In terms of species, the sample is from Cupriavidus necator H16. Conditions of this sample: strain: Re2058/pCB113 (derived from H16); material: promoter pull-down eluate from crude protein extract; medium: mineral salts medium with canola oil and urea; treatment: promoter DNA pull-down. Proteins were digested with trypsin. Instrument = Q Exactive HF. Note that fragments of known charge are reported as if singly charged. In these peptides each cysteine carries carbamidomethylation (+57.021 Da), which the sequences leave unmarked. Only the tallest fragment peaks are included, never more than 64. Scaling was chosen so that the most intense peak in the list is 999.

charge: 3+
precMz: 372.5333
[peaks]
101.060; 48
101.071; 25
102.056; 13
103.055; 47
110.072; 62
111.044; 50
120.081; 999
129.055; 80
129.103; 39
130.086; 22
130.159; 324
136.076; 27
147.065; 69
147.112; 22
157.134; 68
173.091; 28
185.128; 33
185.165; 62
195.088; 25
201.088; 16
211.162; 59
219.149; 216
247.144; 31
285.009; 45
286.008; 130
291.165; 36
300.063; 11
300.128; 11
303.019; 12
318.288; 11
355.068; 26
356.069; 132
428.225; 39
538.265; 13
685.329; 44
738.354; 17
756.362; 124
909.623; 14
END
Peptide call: FVIAEQHGSK
Conf.: 99%
Modifications: none; Calculated mass: 1114.5771 Da; Intensity explained: 61%; Protein's organism: Cupriavidus necator; Neutral mass: 1114.578 Da; Order not fixed by the main ion series: F1-V2, E5-Q6, G8-S9
Peak labels: 101.071 -> Imm-Q; 102.056 -> Imm-E; 110.072 -> Imm-H; 120.081 -> Imm-F; 129.103 -> y1-H2O; 130.086 -> y1-NH3; 147.112 -> y1; 157.134 -> internal IA-CO; 173.091 -> internal AE-CO; 185.128 -> internal IA; 195.088 -> internal HG; 201.088 -> internal AE; 219.149 -> a2; 247.144 -> b2; 291.165 -> y3; 428.225 -> y4; 685.329 -> y6; 738.354 -> y7-H2O; 756.362 -> y7